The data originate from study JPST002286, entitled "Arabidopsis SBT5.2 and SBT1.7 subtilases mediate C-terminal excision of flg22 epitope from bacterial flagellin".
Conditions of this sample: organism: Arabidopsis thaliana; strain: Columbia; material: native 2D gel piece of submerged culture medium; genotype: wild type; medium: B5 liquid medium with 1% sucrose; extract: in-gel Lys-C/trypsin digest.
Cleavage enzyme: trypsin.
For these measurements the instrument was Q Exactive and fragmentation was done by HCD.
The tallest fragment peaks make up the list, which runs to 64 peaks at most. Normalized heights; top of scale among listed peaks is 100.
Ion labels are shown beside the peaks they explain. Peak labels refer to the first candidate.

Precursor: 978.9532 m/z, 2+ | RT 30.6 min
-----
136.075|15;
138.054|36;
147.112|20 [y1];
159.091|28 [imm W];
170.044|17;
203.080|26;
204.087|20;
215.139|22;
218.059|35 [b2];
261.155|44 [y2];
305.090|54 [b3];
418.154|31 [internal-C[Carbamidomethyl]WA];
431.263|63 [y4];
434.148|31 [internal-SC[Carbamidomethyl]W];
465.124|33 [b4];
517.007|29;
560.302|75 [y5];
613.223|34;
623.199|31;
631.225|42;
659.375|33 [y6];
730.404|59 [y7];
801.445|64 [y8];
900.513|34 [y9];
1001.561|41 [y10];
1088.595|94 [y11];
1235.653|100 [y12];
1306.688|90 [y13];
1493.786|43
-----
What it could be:
1. C[Carbamidomethyl]GSC[Carbamidomethyl]WAFSTVAAVEGINK [0.99]
Monoisotopic mass: 1955.8870 Da | Precursor error: +2.5 ppm | Intensity explained: 75% | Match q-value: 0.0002 | Observed mass: 1955.892 Da | Order not shown by the fragments: C1-G2, G15-I16